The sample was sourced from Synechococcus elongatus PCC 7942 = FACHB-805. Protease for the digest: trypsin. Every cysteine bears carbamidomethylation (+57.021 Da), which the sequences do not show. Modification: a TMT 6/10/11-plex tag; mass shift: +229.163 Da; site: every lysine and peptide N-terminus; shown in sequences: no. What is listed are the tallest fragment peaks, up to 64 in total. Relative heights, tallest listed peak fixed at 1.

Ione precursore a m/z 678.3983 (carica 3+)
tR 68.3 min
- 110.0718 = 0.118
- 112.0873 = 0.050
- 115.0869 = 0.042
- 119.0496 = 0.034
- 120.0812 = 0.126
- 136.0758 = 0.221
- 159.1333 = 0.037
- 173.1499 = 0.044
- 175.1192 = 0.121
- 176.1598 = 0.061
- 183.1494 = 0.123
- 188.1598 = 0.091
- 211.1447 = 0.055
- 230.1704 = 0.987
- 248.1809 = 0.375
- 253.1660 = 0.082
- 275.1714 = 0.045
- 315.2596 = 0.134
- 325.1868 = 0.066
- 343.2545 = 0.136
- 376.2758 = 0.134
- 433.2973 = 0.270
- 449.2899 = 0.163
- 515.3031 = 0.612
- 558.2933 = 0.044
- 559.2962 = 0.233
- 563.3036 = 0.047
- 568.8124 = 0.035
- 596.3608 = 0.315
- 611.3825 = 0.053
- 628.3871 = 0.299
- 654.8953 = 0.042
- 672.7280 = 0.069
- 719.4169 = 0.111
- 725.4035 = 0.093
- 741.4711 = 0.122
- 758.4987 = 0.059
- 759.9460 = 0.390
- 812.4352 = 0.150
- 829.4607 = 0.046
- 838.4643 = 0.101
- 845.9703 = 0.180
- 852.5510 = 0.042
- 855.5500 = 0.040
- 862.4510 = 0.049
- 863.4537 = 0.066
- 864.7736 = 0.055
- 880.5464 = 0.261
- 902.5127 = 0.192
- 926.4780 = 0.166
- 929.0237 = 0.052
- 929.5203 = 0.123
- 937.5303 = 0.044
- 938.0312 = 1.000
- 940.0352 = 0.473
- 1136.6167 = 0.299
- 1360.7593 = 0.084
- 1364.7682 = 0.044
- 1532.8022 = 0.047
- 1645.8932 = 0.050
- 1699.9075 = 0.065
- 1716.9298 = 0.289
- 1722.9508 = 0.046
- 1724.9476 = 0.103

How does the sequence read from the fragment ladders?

Precursor neutral mass is 2032.173 Da (m/z 678.3983, charge state 3+).

We read the y series from the C-terminus, starting from water plus a proton (19.018):
y1 376.2758: +357.2580 = K(+229.16)
y2 433.2973: +57.0215 = G
y3 596.3608: +163.0635 = Y
y4 725.4035: +129.0427 = E
y5 812.4352: +87.0317 = S
y6 926.4780: +114.0428 = N
y8 1136.6167: +210.1387 = a gap that may be L/I + P (this step gives no order)
What is left from the last y ion to MH+: 896.56 = a gap (residues unknown)

Take a proton (1.007) as the start and read the b series from the N-terminus:
b1 343.2545: +342.2472 = L/I with the terminal +229.16
b3 515.3031: +172.0486 = a gap that may be D + G (this step gives no order)
b4 628.3871: +113.0840 = L/I
b5 741.4711: +113.0840 = L/I

The complement of y 1136.6167 lies 156.10 from b 741.4711: R

Reading, N- to C-terminus: L[172.0486]LLR[210.1387]NSEYGK (unresolved stretches are given as masses). Each L may be isoleucine.

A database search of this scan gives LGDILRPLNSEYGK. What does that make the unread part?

Gap 172.0486 -> GD (172.048)
Gap 210.1387 -> PL (210.137)
The peptide's calculated mass is 2032.172 Da.

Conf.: firm, 99%
Peak identities:
* 112.0873 = imm(R-NH3)
* 136.0758 = imm(Y)
* 183.1494 = internal PL-CO
* 211.1447 = internal PL
* 230.1704 = cleaved tag
* 315.2596 = a1
* 325.1868 = internal PLN
* 343.2545 = b1
* 376.2758 = y1
* 433.2973 = y2
* 449.2899 = b6^2
* 515.3031 = b3
* 568.8124 = y8^2
* 596.3608 = y3
* 611.3825 = b9^2
* 628.3871 = b4
* 654.8953 = b10^2
* 672.7280 = p-NH3^3
* 719.4169 = b11^2
* 725.4035 = y4
* 741.4711 = b5
* 759.9460 = y11^2
* 812.4352 = y5
* 829.4607 = b13^2
* 845.9703 = y13^2
* 880.5464 = b6-NH3
* 926.4780 = y6
* 1136.6167 = y8